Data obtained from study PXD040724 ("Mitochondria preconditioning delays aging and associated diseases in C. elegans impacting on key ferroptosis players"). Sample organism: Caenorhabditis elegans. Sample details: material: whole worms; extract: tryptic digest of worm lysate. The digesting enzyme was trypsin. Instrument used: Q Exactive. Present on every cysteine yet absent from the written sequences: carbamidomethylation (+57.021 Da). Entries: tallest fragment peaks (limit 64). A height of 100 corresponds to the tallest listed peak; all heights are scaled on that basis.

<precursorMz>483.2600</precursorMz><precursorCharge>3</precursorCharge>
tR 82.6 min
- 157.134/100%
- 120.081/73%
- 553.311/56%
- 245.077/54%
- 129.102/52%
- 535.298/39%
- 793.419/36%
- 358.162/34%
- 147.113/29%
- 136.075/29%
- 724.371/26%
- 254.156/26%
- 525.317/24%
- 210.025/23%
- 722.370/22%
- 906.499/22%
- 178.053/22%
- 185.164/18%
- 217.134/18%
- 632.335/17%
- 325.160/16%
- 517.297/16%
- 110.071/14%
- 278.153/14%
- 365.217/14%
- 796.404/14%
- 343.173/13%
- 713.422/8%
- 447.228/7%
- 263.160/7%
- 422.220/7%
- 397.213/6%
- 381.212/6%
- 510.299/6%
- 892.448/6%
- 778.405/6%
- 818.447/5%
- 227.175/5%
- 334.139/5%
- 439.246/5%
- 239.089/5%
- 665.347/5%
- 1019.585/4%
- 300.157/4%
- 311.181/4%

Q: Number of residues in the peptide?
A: Length: 14 residues.

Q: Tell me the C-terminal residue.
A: That is lysine (K).

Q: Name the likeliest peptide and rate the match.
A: {"AIDEILAGKGDFAK": "90%"}

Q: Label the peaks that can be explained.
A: immonium F (120.081) | y1-H2O (129.102) | y1 (147.113) | a2 (157.134) | b3 (300.157) | internal DFA (334.139) | internal IDE (358.162) | y3 (365.217) | y8++ (397.213) | y10++ (510.299) | y12++ (632.335) | y7 (722.370) | y8 (793.419) | y9 (906.499) | y10 (1019.585)